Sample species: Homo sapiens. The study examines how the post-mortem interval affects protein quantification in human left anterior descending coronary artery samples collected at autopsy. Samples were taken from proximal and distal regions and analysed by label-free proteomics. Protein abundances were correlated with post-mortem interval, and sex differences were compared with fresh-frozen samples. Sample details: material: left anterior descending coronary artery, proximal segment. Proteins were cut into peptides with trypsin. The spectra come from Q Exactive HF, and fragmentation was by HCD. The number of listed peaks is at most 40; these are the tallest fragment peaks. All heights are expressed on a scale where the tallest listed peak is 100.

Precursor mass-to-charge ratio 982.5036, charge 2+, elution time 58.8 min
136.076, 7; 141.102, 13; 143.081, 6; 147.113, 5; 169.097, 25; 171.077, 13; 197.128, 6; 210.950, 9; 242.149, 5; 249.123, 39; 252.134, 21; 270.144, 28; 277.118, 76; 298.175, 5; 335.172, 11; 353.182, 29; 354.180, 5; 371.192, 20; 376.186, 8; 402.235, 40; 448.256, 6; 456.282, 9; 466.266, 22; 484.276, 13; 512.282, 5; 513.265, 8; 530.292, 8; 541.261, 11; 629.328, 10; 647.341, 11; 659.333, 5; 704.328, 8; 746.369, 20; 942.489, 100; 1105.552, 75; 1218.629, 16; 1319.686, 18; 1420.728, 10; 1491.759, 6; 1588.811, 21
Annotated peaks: [(147.113, "y1"), (402.235, "y4"), (530.292, "y5"), (659.333, "y6"), (942.489, "y9"), (1105.552, "y10"), (1319.686, "y12"), (1420.728, "y13"), (1491.759, "y14"), (1588.811, "y15"), (277.118, "b2"), (376.186, "b3"), (746.369, "b7"), (1218.629, "b11"), (512.282, "y5-H2O"), (513.265, "y5-NH3"), (249.123, "a2"), (141.102, "internal-PA-CO"), (169.097, "internal-PA"), (197.128, "internal-VP"), (252.134, "internal-PAT-H2O"), (270.144, "internal-PAT"), (371.192, "internal-PATT"), (484.276, "internal-PATTI"), (541.261, "internal-PVSEQ"), (647.341, "internal-PATTIY"), (136.076, "imm Y")]
Sequence: FEVPATTIYPVSEQPSAK (99%)
Calculated monoisotopic mass: 1962.9939 Da
Precursor mass error: -0.6 ppm
Share of listed intensity explained: 82%
Cleavages seen: 13 of 17
From protein: Versican core protein (VCAN, P13611)
Location: 1682-1699
Organism: Homo sapiens